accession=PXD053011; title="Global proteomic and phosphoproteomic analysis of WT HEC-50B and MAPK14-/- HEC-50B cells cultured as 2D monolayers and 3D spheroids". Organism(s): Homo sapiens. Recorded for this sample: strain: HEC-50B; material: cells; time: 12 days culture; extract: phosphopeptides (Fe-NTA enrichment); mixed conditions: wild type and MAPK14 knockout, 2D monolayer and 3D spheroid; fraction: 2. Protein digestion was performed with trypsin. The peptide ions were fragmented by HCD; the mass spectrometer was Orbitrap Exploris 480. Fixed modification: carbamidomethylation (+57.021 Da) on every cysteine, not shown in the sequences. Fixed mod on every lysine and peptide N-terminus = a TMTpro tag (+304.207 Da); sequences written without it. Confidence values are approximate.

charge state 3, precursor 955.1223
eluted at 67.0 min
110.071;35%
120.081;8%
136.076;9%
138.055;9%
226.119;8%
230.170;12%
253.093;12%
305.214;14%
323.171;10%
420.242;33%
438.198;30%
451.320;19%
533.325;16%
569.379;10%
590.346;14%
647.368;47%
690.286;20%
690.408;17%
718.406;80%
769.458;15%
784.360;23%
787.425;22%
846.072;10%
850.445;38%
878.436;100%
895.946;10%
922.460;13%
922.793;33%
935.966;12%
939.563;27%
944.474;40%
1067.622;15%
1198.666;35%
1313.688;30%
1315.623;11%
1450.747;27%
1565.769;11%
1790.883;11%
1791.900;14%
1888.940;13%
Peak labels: [(420.24, "b(1)"), (533.33, "b(2)"), (590.35, "b(3)"), (647.37, "b(4)"), (718.41, "b(5)"), (878.44, "b(6)"), (1315.62, "b(10)"), (784.36, "b(12)^2"), (569.38, "y(5)-98"), (769.46, "y(7)-98"), (939.56, "y(9)-98"), (1067.62, "y(10)-98"), (1198.67, "y(11)-98"), (1313.69, "y(12)-98"), (1450.75, "y(13)-98"), (1565.77, "y(14)-98"), (1790.88, "y(16)-98"), (895.95, "y(16)-98^2"), (944.47, "y(17)-98^2"), (690.41, "a(5)"), (850.45, "a(6)"), (922.46, "prec-98^3"), (226.12, "internal-PQ"), (253.09, "internal-DH"), (323.17, "internal-PPQ"), (438.20, "internal-PPQD"), (690.29, "internal-PPQDHD"), (110.07, "imm(H)"), (305.21, "intact tag"), (922.79, "prec-98^3 isotope"), (1791.90, "y(16)-98 isotope")]
Top candidate: DLGGACPPQDHDMQGLAERIS(+79.97)VL
Reliability: very strong
Modifications: phosphorylation on S21
Calculated mass: 2862.3366 Da
Share of listed intensity explained: 87%
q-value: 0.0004
Species: Homo sapiens
Order taken from the database: P7-D10, H11-D12, M13-L23